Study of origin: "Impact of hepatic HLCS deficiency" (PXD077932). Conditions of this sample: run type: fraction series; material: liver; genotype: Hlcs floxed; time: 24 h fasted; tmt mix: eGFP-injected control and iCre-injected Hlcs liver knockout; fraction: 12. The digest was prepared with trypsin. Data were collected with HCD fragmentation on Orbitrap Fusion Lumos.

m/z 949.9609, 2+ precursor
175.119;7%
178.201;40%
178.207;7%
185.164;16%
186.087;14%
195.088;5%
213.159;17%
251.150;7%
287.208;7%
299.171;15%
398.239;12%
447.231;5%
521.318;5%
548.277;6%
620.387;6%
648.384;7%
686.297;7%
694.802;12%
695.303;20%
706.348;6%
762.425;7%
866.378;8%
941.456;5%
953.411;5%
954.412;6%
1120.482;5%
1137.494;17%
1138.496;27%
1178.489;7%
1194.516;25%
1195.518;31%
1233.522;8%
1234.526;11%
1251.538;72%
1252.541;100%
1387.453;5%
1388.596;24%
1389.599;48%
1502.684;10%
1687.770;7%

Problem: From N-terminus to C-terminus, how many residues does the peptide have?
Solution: A total of 19 residues.

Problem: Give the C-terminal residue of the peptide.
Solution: The residue is arginine (R).

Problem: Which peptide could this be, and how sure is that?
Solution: VLGQLHGGPSSC[Carbamidomethyl]SATGTNR
Reliability: 99%
Other contenders: n/a

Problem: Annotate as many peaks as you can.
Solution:
175.119	y(1)
447.231	y(4)
548.277	y(5)
706.348	y(7)
866.378	y(8)
953.411	y(9)
1137.494	y(11)
1194.516	y(12)
1251.538	y(13)
1388.596	y(14)
694.802	y(14) 2+
213.159	b(2)
398.239	b(4)
648.384	b(6)
762.425	b(8)
1233.522	y(13)-H2O
185.164	a(2)
620.387	a(6)
186.087	int(GQ)
195.088	int(HG)
251.150	int(LH)
299.171	int(LGQ)
954.412	y(9) iso1
1195.518	y(12) iso1
1234.526	y(13)-H2O iso1
1252.541	y(13) iso1

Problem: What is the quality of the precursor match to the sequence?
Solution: Error in ppm: +0.4 (calculated m/z 949.9605).

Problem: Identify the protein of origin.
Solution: Protease 1 (P15636, Achromobacter lyticus), residues 410 to 428.

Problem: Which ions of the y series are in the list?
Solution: y1, y4, y5, y7, y8, y9, y11, y12, y13 and y14.

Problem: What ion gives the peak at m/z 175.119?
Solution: It is y(1) at m/z 175.119: the last residue (R), charge 1+.